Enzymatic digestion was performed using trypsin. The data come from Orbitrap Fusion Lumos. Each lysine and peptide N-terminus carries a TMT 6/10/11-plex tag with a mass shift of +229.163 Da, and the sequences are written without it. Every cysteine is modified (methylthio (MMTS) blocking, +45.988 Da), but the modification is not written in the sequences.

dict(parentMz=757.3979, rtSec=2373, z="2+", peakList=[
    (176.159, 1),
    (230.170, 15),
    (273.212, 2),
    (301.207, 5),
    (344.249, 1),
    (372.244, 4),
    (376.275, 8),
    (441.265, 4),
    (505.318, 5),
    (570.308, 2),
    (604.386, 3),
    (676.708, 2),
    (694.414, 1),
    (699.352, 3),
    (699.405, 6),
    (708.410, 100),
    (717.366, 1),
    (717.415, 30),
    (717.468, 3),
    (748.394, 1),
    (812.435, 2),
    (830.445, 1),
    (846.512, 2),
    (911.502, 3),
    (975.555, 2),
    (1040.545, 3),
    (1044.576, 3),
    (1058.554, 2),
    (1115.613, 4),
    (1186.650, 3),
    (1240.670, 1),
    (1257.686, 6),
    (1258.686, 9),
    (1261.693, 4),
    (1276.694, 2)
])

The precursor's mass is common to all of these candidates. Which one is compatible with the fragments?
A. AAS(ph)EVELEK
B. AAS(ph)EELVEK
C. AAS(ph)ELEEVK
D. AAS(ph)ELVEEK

Pick B, AAS(ph)EELVEK.

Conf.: near certain, 99%
Fragment ions:
y1 376.275
y2 505.318
y3 604.386
y4 717.468
y5 846.512
y6 975.555
b1 301.207
b2 372.244
y7-H3PO4 1044.576
y8-H3PO4 1115.613
b3-H3PO4 441.265
b4-H3PO4 570.308
b5-H3PO4 699.352
b6-H3PO4 812.435
b7-H3PO4 911.502
b8-H3PO4 1040.545
a1 273.212
a2 344.249
p-H3PO4++ 708.410
p-H2O++ 748.394
cleaved tag 230.170